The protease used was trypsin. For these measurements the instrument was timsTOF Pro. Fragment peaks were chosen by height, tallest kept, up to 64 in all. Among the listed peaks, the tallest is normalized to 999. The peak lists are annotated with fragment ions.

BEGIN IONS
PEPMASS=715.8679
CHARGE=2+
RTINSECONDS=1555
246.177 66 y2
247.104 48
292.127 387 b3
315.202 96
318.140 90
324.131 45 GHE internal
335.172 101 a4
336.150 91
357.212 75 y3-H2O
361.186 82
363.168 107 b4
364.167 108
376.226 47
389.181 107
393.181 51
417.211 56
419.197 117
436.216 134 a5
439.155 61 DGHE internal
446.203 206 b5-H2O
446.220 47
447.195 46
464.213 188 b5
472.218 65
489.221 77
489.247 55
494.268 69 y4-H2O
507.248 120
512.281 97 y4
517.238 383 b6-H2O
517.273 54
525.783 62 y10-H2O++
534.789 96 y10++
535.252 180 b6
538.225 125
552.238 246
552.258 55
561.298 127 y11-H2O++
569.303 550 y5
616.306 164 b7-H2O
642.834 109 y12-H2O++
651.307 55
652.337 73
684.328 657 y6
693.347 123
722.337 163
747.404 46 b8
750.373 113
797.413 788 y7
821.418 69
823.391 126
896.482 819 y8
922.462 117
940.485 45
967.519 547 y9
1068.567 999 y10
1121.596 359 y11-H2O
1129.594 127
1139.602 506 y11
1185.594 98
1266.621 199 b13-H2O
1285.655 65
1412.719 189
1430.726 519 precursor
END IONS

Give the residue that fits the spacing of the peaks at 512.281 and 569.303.
The residue mass of glycine (G) is 57.021, which matches the gap of 57.022.

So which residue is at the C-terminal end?
Lysine (K).

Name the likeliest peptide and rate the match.
GAYATAVIDGHEVK, probability 99%

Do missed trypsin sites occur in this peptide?
Missed cleavages: none.

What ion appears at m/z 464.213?
Identity of m/z 464.213: b5 - the first 5 residues (GAYAT), charge 1+.

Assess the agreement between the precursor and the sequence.
Theoretical m/z = 715.8673, thus error = +0.8 ppm.

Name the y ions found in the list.
y2, y4, y5, y6, y7, y8, y9, y10 and y11.